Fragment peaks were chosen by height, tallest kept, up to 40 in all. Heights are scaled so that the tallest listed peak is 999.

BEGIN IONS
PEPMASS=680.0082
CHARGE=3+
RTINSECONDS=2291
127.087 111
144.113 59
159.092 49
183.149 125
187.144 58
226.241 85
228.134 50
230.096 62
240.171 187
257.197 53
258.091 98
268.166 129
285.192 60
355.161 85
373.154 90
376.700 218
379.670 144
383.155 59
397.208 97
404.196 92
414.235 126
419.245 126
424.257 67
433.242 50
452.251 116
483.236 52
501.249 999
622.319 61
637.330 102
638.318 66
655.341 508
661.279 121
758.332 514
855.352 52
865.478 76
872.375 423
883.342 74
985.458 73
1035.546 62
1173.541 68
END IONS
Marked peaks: 404.196: y3, 501.249: y4, 661.279: y5, 758.332: y6, 379.670: y6^2, 872.375: y7, 985.458: y8, 1173.541: y10, 285.192: b2, 414.235: b3, 655.341: b6, 376.700: b7^2, 865.478: b8, 433.242: b8^2, 483.236: y4-H2O, 855.352: y7-NH3, 268.166: b2-NH3, 397.208: b3-NH3, 637.330: b6-H2O, 638.318: b6-NH3, 1035.546: b10-H2O, 144.113: a1, 257.197: a2, 228.134: internal-IN, 230.096: internal-PC[Carbamidomethyl]-CO, 258.091: internal-PC[Carbamidomethyl], 452.251: internal-PSGPI
Proposed peptide: [Carbamyl]-KLEPSGPISTINPC[Carbamidomethyl]PPC[Carbamidomethyl]K
Chance of being right: 85%
Next best: other (confidence 15%)
Modified residues: carbamylation on the N-terminus, carbamidomethylation on C14 and carbamidomethylation on C17 | Chemical formula: C87H144N24O28S2 | Calculated monoisotopic mass: 2037.0023 Da | Precursor error: +0.2 ppm | Intensity explained: 79% | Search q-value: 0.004 | Neutral mass: 2037.003 Da

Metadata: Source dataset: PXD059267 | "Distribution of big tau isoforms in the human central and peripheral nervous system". The sample was obtained from Homo sapiens. The study maps the distribution of big tau, a longer tau isoform containing exon 4a-long of MAPT, across human central and peripheral nervous tissues by mass spectrometry. These runs analyse tryptic digests of human spinal cord, sciatic nerve and brain tissue to confirm the big tau sequence. Enzyme used for proteolysis: trypsin. Mass spectrometer: Orbitrap Exploris 480. Fragmentation method: HCD.